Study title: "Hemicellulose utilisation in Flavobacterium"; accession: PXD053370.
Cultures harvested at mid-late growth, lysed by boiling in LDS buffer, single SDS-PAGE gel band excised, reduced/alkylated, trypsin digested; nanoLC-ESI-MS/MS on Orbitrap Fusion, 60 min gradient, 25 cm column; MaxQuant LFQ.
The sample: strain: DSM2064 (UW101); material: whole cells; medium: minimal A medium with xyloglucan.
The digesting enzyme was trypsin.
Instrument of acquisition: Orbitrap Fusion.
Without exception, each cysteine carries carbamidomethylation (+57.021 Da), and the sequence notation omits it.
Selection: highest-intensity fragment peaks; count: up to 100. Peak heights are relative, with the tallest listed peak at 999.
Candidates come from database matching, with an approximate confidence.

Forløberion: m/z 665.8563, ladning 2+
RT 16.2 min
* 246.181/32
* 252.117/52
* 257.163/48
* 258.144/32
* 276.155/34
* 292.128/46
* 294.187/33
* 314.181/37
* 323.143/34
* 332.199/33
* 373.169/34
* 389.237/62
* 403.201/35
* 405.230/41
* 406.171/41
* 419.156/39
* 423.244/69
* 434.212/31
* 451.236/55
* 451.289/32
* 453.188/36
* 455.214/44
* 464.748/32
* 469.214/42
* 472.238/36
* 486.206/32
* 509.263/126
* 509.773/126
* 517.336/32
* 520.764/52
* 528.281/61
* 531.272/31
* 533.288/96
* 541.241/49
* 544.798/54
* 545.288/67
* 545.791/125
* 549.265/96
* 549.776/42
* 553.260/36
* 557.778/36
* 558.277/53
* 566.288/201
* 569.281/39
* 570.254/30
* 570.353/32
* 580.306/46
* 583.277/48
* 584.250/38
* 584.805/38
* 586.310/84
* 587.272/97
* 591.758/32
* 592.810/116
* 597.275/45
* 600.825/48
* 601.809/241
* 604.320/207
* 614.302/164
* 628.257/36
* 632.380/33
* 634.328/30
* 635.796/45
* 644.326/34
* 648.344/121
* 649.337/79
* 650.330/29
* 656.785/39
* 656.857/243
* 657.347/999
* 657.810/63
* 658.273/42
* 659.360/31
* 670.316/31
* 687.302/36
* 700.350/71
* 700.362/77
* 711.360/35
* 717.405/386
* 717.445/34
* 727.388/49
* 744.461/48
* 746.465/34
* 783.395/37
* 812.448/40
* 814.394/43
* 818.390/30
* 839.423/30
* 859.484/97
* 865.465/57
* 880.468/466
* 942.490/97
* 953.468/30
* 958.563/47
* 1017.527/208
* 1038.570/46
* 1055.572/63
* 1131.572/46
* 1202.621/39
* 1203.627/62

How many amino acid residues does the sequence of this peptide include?
Residues: 11.

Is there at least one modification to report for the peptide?
No modification to report.

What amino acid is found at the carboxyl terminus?
Arginine, i.e. R.

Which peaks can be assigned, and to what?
{"y3 +MVR": 405.230, "y4 +Q": 533.288, "y5 +A": 604.320, "y6 +L": 717.405, "y7 +Y": 880.468, "y8 +H": 1017.527, "y8++": 509.263, "y9 +N": 1131.572, "y9++": 566.288, "y10 +A": 1202.621, "y10++": 601.809, "b3 +KAN": 314.181, "b4 +H": 451.236, "b5 +Y": 614.302, "b6 +L": 727.388, "y2-NH3": 257.163, "y9-NH3++": 557.778, "b4-NH3": 434.212, "b5-NH3": 597.275, "a4": 423.244, "a5": 586.310, "precursor-H2O++": 656.857, "precursor-NH3++": 657.347, "int(ANH)": 323.143, "int(ANHY)": 486.206}

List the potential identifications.
KANHYLAQMVR
Confidence: fairly high, 90%
Apparently also in the isolation window: KDEVDLNKIEK (2+, m/z 665.86): y2 276.155, b3 373.169, y3 389.237, b4 472.238, y4 517.336, b6 700.350, y6 744.461, b7 814.394, y7 859.484, b8 942.490, b9 1055.572